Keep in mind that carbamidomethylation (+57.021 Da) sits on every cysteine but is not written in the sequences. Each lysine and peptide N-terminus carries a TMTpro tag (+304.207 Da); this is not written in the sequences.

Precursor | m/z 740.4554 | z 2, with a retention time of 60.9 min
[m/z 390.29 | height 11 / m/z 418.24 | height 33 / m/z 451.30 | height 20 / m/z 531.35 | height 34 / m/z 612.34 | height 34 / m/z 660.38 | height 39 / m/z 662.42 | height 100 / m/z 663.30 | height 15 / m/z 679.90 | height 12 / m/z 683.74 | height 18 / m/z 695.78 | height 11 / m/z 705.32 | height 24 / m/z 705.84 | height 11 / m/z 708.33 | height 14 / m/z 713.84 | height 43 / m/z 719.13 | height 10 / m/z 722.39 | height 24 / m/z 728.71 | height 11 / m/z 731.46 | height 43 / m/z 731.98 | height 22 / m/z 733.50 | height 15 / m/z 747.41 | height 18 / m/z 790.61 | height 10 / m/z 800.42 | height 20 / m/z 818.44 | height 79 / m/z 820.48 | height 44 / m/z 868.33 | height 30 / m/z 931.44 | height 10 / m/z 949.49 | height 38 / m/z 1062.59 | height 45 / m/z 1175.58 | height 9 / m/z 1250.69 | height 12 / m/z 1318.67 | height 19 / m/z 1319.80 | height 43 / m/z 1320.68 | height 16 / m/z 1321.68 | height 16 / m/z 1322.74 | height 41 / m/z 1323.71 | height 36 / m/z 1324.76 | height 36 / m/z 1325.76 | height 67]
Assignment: LIESAPNK
Confidence: near certain, 99%
Modifications: only the fixed ones | Elemental formula: C54[13C]14H116N12[15N]4O19 | Calculated monoisotopic mass: 1478.8954 Da | Mass error: +0.6 ppm | Share of listed intensity explained: 50% | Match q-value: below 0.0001 | Neutral mass: 1478.896 Da | Order not shown by the fragments: P6-N7
Peak assignments:
390.29 → a1
418.24 → b1
451.30 → y1
531.35 → b2
660.38 → b3
662.42 → y3
663.30 → y3 iso1
731.46 → prec-H2O 2+
733.50 → y4
747.41 → b4
800.42 → b5-H2O
818.44 → b5
820.48 → y5
931.44 → y6-H2O
949.49 → y6
1062.59 → y7

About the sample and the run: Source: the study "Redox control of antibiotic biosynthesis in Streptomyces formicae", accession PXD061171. This sample is of Streptomyces formicae origin. Digestion enzyme: trypsin. Instrument: Orbitrap Eclipse; fragmentation: CID. MS2 resolution: low (0.5 m/z tolerance).